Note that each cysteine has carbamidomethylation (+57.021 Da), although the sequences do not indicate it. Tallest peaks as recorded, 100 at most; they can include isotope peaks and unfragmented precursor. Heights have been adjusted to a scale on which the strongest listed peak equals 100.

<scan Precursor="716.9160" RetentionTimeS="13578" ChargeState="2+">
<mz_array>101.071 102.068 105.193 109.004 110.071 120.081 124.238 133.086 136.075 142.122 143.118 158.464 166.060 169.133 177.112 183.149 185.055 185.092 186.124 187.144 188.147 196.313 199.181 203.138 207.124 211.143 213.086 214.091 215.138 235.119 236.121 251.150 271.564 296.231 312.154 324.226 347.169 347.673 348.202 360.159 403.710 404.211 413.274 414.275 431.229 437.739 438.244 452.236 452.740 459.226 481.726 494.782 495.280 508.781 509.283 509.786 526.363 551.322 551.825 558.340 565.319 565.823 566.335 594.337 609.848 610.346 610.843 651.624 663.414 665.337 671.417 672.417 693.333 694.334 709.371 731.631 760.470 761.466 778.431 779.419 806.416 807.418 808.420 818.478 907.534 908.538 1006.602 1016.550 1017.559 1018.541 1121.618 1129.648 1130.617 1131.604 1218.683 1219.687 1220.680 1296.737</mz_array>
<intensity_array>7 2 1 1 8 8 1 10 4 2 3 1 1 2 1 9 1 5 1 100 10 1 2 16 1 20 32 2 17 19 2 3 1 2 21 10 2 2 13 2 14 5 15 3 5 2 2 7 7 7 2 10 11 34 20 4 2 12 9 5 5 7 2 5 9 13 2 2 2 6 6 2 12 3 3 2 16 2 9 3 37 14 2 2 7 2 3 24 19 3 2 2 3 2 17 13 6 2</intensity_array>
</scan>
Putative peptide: TIPDVFPHLPLIA - very high
Elemental formula: C70H109N15O17
Calculated mass: 1431.8126 Da
Precursor mass error: +3.4 ppm
Annotation: 110.071 [imm H]; 120.081 [imm F]; 187.144 [a2]; 188.147 [a2 M+1]; 203.138 [y2]; 215.138 [b2]; 312.154 [internal PDV]; 324.226 [internal LPL]; 348.202 [internal PHL]; 413.274 [y4]; 414.275 [y4 M+1]; 526.363 [y5]; 558.340 [internal PHLPL]; 609.848 [y11^2]; 610.346 [y11^2 M+1]; 610.843 [y11^2 M+2]; 663.414 [y6]; 671.417 [internal PHLPLI]; 672.417 [internal PHLPLI M+1]; 693.333 [internal PDVFPH]; 694.334 [internal PDVFPH M+1]; 760.470 [y7]; 907.534 [y8]; 908.538 [y8 M+1]; 1006.602 [y9]; 1218.683 [y11]; 1219.687 [y11 M+1]; 1220.680 [y11 M+2]

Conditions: The sample was sourced from Homo sapiens. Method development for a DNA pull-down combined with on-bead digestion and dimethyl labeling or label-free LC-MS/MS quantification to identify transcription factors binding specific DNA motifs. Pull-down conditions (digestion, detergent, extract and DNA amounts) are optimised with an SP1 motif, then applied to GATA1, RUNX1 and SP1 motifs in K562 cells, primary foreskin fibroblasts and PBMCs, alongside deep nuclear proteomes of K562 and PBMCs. Recorded for this sample: strain: K562; treatment: none (nuclear proteome); extract: nuclear extract, FASP digest; method: label-free, SAX fractionation; fraction: SAX pH 6. Method used for fragmentation: HCD.